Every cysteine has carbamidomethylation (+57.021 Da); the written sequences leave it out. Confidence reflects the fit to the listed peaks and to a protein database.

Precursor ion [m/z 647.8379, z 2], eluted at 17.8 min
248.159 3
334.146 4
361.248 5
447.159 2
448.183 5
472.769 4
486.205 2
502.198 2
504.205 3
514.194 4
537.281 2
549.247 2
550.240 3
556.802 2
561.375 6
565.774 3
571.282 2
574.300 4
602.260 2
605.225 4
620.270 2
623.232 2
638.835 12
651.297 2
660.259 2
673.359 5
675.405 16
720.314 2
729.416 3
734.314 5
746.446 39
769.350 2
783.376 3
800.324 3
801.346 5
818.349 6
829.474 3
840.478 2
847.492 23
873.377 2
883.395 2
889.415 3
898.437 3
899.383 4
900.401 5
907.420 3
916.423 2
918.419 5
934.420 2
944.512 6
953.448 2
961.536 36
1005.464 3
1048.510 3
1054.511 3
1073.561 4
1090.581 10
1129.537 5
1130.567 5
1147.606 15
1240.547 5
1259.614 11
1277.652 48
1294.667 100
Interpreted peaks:
* 248.159 = y2+ +TK
* 361.248 = y3+ +L
* 675.405 = y6+ +NTV
* 746.446 = y7+ +A
* 847.492 = y8+ +T
* 961.536 = y9+ +N
* 1090.581 = y10+ +E
* 1147.606 = y11+ +G
* 574.300 = y11++
* 334.146 = b3+ +FGE
* 448.183 = b4+ +N
* 620.270 = b6+ +TA
* 734.314 = b7+ +N
* 934.420 = b9+ +TV
* 729.416 = y7-NH3+
* 829.474 = y8-H2O+
* 944.512 = y9-NH3+
* 1073.561 = y10-NH3+
* 537.281 = y10-NH3++
* 602.260 = b6-H2O+
* 916.423 = b9-H2O+
* 1130.567 = b11-H2O+
* 638.835 = prec-H2O++
* 1294.667 = prec+
Assignment: FGENTANTVLTK
Confidence: almost certain, 99%
Mods: none | Precursor error: +3.7 ppm | Bond coverage: 9 of 11 | Observed mass: 1293.661 Da | Order taken from the database: T8-V9, T11-K12

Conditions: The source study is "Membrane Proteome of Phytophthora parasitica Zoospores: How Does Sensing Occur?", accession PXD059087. The sample was prepared from Phytophthora nicotianae. enzyme=trypsin. What were the spectra measured on? timsTOF Pro.